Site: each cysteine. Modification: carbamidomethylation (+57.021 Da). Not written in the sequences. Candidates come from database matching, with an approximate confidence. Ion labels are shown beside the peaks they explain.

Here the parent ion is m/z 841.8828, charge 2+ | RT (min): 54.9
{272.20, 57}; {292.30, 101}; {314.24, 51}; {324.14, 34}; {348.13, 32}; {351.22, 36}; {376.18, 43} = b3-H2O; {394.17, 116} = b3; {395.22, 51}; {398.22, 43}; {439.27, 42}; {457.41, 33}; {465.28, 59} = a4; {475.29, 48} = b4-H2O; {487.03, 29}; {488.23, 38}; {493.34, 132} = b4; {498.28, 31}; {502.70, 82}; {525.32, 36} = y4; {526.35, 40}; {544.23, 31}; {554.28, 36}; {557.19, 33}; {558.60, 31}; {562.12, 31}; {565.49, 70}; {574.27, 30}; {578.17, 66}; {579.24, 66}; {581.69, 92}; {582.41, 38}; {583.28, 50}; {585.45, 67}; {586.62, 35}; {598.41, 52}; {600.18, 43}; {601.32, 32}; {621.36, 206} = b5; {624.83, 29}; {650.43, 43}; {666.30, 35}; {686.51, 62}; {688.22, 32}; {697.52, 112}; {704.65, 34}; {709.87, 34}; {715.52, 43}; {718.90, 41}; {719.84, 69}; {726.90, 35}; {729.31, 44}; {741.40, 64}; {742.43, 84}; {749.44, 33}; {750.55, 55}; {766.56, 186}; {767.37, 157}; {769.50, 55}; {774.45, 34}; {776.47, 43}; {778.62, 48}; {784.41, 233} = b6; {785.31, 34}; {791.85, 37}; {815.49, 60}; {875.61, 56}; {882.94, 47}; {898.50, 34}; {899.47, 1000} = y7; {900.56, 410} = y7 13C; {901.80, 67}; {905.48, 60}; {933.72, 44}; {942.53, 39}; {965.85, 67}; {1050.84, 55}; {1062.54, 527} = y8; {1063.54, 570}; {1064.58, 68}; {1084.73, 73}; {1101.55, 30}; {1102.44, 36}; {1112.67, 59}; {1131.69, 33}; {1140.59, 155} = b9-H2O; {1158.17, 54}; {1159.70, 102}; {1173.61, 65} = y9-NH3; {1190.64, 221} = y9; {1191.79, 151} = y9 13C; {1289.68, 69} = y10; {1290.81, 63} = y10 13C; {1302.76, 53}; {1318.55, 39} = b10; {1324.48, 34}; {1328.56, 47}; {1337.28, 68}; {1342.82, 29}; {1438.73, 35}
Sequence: TEYVQYPNYCAFK (almost certain)
Modifications: only the fixed ones; Calculated mass: 1681.7446 Da; Explained intensity: 43%; Bonds covered: 6 of 12; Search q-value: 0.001; Measured neutral mass: 1681.751 Da; Cleavage: one end was not made by the enzyme; Order taken from the database: T1-Y3, P7-Y9, A11-K13

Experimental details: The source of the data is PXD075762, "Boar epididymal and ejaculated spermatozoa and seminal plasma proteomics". The biological material was derived from Sus scrofa domesticus. SDS protein extraction, SDS-PAGE (4-20%) cut into 20 bands, in-gel digestion, C18 zip-tip cleanup; nanoLC (PepMap C18 50 cm, 90 min gradient) on LTQ Orbitrap Velos, positive DDA top-20 CID. The protein sample was treated with trypsin for digestion. These are CID spectra acquired on LTQ Orbitrap Velos. Fragment masses are of low resolution, good to about 0.5 m/z.